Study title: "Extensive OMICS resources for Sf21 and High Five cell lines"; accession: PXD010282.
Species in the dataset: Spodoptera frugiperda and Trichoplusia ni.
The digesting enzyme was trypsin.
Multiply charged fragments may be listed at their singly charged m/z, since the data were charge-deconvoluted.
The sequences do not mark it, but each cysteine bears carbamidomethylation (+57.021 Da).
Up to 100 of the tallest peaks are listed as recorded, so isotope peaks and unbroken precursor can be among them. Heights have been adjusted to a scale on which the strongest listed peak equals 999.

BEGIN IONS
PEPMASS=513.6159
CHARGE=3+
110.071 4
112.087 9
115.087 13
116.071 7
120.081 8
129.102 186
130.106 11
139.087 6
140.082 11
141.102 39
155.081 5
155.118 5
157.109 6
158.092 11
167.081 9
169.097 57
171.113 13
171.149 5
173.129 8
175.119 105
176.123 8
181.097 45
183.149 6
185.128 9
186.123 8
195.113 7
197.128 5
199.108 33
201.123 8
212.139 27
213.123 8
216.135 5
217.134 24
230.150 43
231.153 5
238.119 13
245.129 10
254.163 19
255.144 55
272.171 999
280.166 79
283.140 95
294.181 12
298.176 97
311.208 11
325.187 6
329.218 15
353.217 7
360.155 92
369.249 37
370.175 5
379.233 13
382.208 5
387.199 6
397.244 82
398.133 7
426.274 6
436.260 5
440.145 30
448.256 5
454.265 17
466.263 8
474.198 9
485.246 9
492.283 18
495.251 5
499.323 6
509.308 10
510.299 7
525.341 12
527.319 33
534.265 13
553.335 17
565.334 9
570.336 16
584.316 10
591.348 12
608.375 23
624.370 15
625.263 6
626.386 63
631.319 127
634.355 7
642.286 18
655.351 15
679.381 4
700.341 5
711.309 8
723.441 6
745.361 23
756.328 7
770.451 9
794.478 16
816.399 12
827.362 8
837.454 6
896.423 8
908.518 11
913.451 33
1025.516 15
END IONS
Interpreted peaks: y1 +R = 175.12 | y2 +P = 272.17 | y3 +D = 387.20 | y4 +F = 534.27 | y5 +P = 631.32 | y6 +N = 745.36 | y7 +A = 816.40 | y8 +P = 913.45 | y12 2+ = 655.35 | b2 +TK = 230.15 | b5 +PTV = 527.32 | b6 +V = 626.39 | b7 +P = 723.44 | b8 +A = 794.48 | b9 +N = 908.52 | y1-H2O = 157.11 | y1-NH3 = 158.09 | y2-H2O = 254.16 | y2-NH3 = 255.14 | y3-NH3 = 370.18 | y8-NH3 = 896.42 | b2-H2O = 212.14 | b2-NH3 = 213.12 | b5-H2O = 509.31 | b6-H2O = 608.38 | b7-H2O 2+ = 353.22 | a5 = 499.32 | internal PA-CO = 141.10 | internal PA = 169.10 | internal PT-CO = 171.11 | internal TV-CO = 173.13 | internal PT-H2O = 181.10 | internal VP = 197.13 | internal PT = 199.11 | internal TV = 201.12 | internal PF-CO = 217.13 | internal PF = 245.13 | internal PTV-H2O = 280.17 | internal PAN = 283.14 | internal PTV = 298.18 | internal PFD = 360.16 | internal VPAN = 382.21 | internal PTVV = 397.24 | internal KPTV = 426.27 | internal NPFD = 474.20 | internal PTVVPA = 565.33 | internal PANPFD = 642.29 | R-NH3 immonium = 112.09 | F immonium = 120.08 | y1 M+1 = 176.12 | b2 M+1 = 231.15
ID: TKPTVVPANPFDPR
ID confidence: very high, 99%
Calculated monoisotopic mass: 1537.8253 Da
Share of listed intensity explained: 78%
Neutral mass: 1537.826 Da